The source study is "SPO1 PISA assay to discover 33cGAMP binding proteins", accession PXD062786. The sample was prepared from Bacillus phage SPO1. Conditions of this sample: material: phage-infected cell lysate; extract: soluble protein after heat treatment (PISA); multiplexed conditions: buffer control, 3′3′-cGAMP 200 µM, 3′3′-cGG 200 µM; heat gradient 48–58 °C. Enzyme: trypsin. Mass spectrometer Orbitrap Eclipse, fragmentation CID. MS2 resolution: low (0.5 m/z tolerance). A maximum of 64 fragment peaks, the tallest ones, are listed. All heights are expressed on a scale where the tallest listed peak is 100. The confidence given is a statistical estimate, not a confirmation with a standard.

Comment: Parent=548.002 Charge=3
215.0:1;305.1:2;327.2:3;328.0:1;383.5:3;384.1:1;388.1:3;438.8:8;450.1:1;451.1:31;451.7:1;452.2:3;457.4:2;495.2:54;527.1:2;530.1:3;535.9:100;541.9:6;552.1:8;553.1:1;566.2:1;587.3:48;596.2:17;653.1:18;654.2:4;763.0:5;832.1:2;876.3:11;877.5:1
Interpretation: (tmtpro)-TDIELITTK(tmtpro) [99%]
Chemical formula: C61[13C]14H130N12[15N]4O23; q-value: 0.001; Precursor neutral mass: 1640.984 Da
Peak assignments: 451.1 y1; 552.1 y2; 653.1 y3; 327.2 y3++; 383.5 y4++; 763.0 b4; 876.3 b5; 438.8 b5++; 495.2 b6++; 596.2 b8++; 587.3 b8-H2O++; 541.9 prec-H2O+++; 553.1 y2 iso1; 654.2 y3 iso1